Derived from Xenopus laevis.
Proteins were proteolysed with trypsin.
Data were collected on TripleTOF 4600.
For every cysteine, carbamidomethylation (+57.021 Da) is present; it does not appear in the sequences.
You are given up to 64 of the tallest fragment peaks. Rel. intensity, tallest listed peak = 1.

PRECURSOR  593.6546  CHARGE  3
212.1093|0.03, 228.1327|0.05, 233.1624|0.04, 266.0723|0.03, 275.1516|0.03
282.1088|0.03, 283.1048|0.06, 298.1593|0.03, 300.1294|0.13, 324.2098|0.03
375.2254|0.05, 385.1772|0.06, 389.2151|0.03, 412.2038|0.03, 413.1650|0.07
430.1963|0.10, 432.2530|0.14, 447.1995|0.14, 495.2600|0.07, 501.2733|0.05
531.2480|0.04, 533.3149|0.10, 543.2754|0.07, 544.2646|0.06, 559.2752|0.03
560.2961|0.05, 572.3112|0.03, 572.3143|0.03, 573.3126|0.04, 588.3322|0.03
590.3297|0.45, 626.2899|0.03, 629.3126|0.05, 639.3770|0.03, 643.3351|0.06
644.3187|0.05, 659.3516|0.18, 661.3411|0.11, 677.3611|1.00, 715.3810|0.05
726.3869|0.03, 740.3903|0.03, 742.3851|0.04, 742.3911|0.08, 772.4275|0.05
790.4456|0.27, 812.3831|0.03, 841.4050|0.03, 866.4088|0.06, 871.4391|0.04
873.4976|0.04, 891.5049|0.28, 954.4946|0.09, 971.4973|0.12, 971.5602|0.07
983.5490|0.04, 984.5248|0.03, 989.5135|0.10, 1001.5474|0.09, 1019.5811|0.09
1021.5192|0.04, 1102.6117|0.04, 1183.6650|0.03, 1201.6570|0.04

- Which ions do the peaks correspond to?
  432.2530 -> y4, 533.3149 -> y5, 590.3297 -> y6, 677.3611 -> y7, 790.4456 -> y8, 891.5049 -> y9, 300.1294 -> b3, 447.1995 -> b4, 560.2961 -> b5, 661.3411 -> b6, 989.5135 -> b9, 1102.6117 -> b10, 572.3143 -> y6-H2O, 573.3126 -> y6-NH3, 659.3516 -> y7-H2O, 772.4275 -> y8-H2O, 873.4976 -> y9-H2O, 1001.5474 -> y10-H2O, 501.2733 -> y10-H2O^2, 1201.6570 -> y12-H2O, 283.1048 -> b3-NH3, 643.3351 -> b6-H2O, 644.3187 -> b6-NH3, 742.3911 -> b7-H2O, 871.4391 -> b8-NH3, 971.4973 -> b9-H2O

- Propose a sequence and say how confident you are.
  {"NGQFITVQTISGTGSLR": "very high, 99%"}

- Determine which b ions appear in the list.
  b3, b4, b5, b6, b9 and b10.